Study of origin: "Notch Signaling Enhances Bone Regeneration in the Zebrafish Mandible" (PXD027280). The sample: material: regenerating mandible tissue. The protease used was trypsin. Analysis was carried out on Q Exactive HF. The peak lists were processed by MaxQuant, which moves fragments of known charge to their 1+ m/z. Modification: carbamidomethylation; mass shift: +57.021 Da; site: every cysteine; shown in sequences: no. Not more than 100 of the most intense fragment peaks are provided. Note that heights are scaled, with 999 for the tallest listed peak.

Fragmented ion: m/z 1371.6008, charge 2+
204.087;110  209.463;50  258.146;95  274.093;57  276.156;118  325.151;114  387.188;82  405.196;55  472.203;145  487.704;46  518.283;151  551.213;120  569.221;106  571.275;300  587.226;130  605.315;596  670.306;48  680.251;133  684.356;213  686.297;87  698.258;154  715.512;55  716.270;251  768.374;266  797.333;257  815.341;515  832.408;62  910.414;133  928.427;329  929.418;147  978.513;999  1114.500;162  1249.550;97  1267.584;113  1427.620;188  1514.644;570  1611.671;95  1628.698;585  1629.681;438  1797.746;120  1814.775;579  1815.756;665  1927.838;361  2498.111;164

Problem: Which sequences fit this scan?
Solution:
  EDPSGTEVLWNSCCEPLYSLEEK [secure, 99%]

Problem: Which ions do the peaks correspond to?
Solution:
276.156  y2
405.196  y3
518.283  y4
605.315  y5
768.374  y6
978.513  y8
1267.584  y10
1427.620  y11
1514.644  y12
1628.698  y13
1814.775  y14
1927.838  y15
2498.111  y21
1249.550  y21^2+
587.226  b6
716.270  b7
815.341  b8
928.427  b9
1114.500  b10
258.146  y2-18
387.188  y3-18
1611.671  y13-17
1797.746  y14-17
569.221  b6-18
698.258  b7-18
797.333  b8-18
910.414  b9-18
472.203  internal-PSGTE
571.275  internal-PSGTEV

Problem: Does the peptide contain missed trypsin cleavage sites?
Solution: None were missed.

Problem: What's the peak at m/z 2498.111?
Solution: For m/z 2498.111, the assignment is y21: the last 21 residues (PSGTEVLWNSCCEPLYSLEEK), charge 1+.

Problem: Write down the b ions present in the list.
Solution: b6, b7, b8, b9 and b10.